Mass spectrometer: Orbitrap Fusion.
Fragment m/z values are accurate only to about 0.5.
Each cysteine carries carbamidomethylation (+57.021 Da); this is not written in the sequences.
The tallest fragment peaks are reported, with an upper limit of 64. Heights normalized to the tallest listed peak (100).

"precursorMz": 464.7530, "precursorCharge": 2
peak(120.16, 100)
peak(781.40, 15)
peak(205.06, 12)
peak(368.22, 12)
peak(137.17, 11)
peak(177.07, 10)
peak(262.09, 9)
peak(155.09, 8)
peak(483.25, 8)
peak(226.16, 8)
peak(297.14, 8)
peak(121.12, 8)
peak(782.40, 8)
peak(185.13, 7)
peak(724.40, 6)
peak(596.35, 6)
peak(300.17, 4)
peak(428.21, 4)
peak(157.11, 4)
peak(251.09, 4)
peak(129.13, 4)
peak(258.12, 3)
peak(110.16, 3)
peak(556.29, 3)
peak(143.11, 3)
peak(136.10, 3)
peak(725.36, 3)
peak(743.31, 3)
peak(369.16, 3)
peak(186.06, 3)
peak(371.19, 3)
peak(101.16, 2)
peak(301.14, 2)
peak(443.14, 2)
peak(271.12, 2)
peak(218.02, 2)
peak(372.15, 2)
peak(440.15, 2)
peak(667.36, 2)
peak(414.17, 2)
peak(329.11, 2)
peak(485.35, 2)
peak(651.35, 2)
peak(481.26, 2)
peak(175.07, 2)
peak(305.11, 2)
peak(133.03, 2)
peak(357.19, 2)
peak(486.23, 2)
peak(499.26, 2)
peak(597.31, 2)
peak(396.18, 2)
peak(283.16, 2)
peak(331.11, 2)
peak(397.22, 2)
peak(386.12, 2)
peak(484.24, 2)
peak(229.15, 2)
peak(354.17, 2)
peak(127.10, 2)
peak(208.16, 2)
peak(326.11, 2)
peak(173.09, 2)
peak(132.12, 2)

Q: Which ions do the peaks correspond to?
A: 155.09 -> y(1) | 226.16 -> y(2) | 297.14 -> y(3) | 368.22 -> y(4) | 483.25 -> y(5) | 596.35 -> y(6) | 667.36 -> y(7) | 724.40 -> y(8) | 781.40 -> y(9) | 205.06 -> b(2) | 262.09 -> b(3) | 137.17 -> y(1)-H2O | 208.16 -> y(2)-H2O | 428.21 -> b(5)-H2O | 177.07 -> a(2) | 305.11 -> a(4) | 369.16 -> y(4) iso1 | 484.24 -> y(5) iso1 | 597.31 -> y(6) iso1 | 725.36 -> y(8) iso1 | 782.40 -> y(9) iso1

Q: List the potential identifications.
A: FGGALDAAAK[Label:13C(6)15N(2)] [0.99]

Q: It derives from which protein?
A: ATP-citrate synthase (ACLY, P53396), residues 935 to 944.

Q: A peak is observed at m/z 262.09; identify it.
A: Peak m/z 262.09 -> b(3): the first 3 residues (FGG), charge 1+.